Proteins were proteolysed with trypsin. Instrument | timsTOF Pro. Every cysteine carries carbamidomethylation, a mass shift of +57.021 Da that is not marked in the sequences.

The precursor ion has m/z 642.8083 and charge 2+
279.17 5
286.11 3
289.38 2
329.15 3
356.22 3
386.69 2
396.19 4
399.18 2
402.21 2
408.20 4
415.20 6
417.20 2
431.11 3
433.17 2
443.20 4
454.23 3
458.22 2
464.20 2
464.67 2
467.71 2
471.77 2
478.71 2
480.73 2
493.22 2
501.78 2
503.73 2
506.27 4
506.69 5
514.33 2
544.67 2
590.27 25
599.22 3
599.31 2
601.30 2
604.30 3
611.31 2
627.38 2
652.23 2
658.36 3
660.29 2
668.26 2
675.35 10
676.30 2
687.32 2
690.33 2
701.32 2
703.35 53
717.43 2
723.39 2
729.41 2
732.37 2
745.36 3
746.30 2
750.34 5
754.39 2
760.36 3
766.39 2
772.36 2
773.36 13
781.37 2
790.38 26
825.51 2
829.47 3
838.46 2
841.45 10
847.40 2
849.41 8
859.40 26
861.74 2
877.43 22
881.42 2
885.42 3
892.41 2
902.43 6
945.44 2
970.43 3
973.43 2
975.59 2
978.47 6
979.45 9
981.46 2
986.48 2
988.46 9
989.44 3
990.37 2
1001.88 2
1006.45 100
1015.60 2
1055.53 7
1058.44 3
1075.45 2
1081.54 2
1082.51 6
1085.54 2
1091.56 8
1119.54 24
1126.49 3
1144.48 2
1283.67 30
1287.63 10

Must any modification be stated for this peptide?
No, there is none to report.

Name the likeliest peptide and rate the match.
RGDNFISSELF (high, 99%)

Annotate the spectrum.
279.17 y(2), 329.15 b(3), 443.20 b(4), 590.27 b(5), 703.35 b(6), 790.38 b(7), 877.43 b(8), 1006.45 b(9), 503.73 b(9)^2, 1119.54 b(10), 773.36 b(7)-NH3, 386.69 b(7)-H2O^2, 859.40 b(8)-H2O, 988.46 b(9)-H2O, 989.44 b(9)-NH3, 415.20 a(4), 675.35 a(6), 978.47 a(9), 417.20 int(ISSE)